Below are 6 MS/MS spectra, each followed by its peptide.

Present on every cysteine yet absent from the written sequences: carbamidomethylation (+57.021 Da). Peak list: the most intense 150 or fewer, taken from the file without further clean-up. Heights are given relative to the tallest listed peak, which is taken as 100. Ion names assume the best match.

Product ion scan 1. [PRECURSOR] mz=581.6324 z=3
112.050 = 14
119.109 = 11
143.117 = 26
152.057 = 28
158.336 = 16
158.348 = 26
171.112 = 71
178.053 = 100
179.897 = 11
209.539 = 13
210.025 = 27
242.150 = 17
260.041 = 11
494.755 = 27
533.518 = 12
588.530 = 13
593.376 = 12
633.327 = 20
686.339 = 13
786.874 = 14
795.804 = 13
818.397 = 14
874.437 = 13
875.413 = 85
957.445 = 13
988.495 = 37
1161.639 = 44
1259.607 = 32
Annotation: 143.117 a2, 171.112 b2, 242.150 b3, 494.755 y9^2, 818.397 y7, 875.413 y8, 988.495 y9, 1259.607 y12
Best candidate: VAALEGDVLGSYQHGAR
P(correct): 90%
Elemental formula: C75H119N23O25
Calculated monoisotopic mass: 1741.8747 Da
Bond coverage: 6 of 16
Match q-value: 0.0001
Stretches of unproven order: V1-A2, L4-E5, G6-V8, S11-R17

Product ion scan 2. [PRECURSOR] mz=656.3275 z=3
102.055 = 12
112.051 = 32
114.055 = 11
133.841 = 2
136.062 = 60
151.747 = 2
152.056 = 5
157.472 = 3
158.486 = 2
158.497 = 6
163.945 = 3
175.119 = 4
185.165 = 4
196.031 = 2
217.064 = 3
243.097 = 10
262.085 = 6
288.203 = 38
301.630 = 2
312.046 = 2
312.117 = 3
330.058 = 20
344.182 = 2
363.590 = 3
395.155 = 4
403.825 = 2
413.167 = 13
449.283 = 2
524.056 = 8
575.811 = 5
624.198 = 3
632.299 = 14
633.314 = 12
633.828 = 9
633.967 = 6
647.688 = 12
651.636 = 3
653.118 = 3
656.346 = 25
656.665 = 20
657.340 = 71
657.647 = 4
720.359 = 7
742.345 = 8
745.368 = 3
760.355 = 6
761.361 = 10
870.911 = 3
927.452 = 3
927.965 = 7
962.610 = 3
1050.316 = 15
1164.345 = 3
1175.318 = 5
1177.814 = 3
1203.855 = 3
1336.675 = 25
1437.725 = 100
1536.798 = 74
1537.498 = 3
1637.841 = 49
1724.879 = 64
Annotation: 102.055 imm(E), 114.055 b1, 175.119 y1, 243.097 b2, 312.117 b3-H2O, 413.167 b4-H2O, 575.811 y10^2, 633.314 y11^2, 927.452 y17^2, 1336.675 y12, 1437.725 y13, 1536.798 y14, 1637.841 y15, 1724.879 y16
Best candidate: [Acetyl]-AESTVTADSKLTSSDTRR
P(correct): 99%
Elemental formula: C78H135N25O34
Calculated monoisotopic mass: 1965.9603 Da
Bond coverage: 9 of 17
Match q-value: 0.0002
Stretches of unproven order: S9-R17

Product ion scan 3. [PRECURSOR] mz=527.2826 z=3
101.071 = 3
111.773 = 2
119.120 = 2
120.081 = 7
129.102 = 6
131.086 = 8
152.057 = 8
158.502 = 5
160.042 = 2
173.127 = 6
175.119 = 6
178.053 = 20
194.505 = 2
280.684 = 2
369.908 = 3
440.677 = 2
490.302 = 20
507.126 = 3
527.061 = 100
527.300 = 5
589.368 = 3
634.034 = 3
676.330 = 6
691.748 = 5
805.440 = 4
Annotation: 120.081 imm(F), 175.119 y1, 490.302 y4, 589.368 y5, 676.330 b6, 805.440 y7
Best candidate: FKGDDIVDTVTLTR
P(correct): 90%
Elemental formula: C69H114N18O24
Calculated monoisotopic mass: 1578.8253 Da
Bond coverage: 5 of 13
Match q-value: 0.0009
Stretches of unproven order: F1-I6, D8-T9, T11-T13

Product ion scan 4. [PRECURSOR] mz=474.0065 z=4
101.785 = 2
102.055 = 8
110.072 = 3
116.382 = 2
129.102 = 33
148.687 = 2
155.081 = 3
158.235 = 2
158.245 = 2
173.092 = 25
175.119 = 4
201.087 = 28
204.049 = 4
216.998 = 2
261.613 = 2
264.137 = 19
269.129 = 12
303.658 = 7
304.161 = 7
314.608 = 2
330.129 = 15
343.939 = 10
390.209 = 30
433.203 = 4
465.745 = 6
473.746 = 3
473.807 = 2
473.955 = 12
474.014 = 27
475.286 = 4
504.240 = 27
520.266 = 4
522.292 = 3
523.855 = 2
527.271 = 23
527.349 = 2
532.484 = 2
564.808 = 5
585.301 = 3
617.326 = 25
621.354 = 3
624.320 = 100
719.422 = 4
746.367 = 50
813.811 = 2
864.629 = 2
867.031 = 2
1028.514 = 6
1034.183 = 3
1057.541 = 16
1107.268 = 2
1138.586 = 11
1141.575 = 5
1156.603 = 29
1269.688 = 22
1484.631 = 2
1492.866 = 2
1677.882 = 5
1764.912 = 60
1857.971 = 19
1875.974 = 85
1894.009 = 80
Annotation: 110.072 imm(H), 175.119 y1, 264.137 y5^2, 303.658 y6-H2O^2, 390.209 y4, 520.266 b10-H2O^2, 527.271 y5, 624.320 y6, 1057.541 b10, 1138.586 b11-H2O, 1156.603 b11, 1269.688 b12, 1677.882 y16, 1764.912 y17
Best candidate: KSDQNVRGATVLPHGTGR
P(correct): 90%
Elemental formula: C78H133N29O26
Calculated monoisotopic mass: 1891.9977 Da
Bond coverage: 8 of 17
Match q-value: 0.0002
Stretches of unproven order: D3-T10, G15-G17

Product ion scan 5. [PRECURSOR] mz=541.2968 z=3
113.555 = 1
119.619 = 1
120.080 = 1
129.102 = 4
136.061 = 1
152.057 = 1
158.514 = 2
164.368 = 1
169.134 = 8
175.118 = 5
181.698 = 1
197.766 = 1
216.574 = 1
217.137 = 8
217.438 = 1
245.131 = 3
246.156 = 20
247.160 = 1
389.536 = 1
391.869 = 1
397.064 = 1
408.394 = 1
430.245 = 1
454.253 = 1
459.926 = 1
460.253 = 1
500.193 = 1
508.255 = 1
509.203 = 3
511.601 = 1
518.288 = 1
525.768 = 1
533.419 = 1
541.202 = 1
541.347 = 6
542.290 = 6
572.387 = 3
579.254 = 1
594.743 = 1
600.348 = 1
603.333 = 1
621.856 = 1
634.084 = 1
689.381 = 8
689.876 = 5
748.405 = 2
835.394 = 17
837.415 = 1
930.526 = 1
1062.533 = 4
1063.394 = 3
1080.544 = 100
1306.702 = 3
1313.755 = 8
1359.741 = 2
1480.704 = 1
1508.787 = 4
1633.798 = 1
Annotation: 175.118 y1, 217.137 a2, 245.131 b2, 572.387 y5, 603.333 y11^2, 689.381 y13^2, 930.526 y9, 1306.702 y12, 1313.755 y13-CH4SO, 1359.741 y13-H2O, 1508.787 y14
Best candidate: LMATM[Oxidation]KEASAGKLVR
P(correct): 90%
Elemental formula: C68H124N20O21S2
Calculated monoisotopic mass: 1620.8691 Da
Bond coverage: 7 of 14
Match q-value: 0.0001
Stretches of unproven order: M5-K6, E7-A10, G11-V14

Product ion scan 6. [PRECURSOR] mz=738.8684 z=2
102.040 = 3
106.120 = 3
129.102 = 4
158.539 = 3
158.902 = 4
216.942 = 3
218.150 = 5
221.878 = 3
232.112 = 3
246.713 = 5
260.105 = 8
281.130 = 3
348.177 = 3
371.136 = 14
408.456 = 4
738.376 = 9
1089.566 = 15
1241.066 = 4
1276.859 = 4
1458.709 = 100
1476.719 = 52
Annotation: 129.102 y1-H2O, 218.150 y2, 232.112 a2, 260.105 b2, 371.136 b3-NH3, 1089.566 y10
Best candidate: QMQMNAQAEKVAK
P(correct): 90%
Elemental formula: C60H105N19O20S2
Calculated monoisotopic mass: 1475.7225 Da
Bond coverage: 3 of 12
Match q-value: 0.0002
Stretches of unproven order: Q1-M2, M4-V11, A12-K13

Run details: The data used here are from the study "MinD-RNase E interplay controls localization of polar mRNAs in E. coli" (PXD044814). The biological source of the sample is Escherichia coli. The study asks which proteins localize E. coli mRNAs to the cell poles. Polar transcripts tagged with MS2 binding sites, or an untagged binding-site control, were expressed in a minicell-producing strain. Proteins bound to MS2-GFP were pulled down from purified minicells with anti-GFP and identified by LC-MS/MS. Protease for the digest: trypsin. These spectra were measured on Q Exactive Plus. Multiply charged fragments may be listed at their singly charged m/z, since the data were charge-deconvoluted.